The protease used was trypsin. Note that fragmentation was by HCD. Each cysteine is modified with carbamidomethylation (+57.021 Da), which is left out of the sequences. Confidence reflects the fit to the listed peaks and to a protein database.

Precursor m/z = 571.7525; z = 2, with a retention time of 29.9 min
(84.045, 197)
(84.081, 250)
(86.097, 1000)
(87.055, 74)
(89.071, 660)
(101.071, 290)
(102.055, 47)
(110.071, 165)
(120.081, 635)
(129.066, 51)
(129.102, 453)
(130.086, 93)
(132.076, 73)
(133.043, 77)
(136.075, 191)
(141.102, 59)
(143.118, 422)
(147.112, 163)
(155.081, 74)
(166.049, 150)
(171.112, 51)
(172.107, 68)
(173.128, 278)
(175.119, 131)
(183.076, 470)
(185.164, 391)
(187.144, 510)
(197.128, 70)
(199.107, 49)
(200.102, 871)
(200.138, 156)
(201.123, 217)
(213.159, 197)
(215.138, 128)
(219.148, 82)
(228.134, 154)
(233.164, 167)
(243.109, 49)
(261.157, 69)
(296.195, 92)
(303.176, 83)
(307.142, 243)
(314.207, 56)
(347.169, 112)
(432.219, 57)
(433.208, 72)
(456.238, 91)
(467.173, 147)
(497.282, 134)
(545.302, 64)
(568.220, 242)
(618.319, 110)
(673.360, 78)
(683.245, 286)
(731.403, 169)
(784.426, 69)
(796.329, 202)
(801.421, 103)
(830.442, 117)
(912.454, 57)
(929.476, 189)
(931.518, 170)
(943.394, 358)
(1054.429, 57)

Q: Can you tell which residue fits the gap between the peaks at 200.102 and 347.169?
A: The distance between the peaks is 147.067, which fits the residue mass of phenylalanine (F), 147.068.

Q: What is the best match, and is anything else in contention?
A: AQFLDTCCK (very high)

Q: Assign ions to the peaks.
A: 84.045 is immonium Q-NH3 | 84.081 is immonium K-NH3 | 86.097 is immonium L/I | 101.071 is immonium Q | 120.081 is immonium F | 129.102 is y1-H2O | 130.086 is y1-NH3 | 133.043 is immonium C(cam) | 147.112 is y1 | 172.107 is a2 | 183.076 is b2-NH3 | 200.102 is b2 | 307.142 is y2 | 347.169 is b3 | 467.173 is y3 | 568.220 is y4 | 683.245 is y5 | 796.329 is y6 | 943.394 is y7 | 1054.429 is y8-NH3

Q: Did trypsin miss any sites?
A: It has none.

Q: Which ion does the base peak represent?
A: The peak at m/z 86.097 is the ion immonium L/I, which here means the immonium ion of leucine or isoleucine.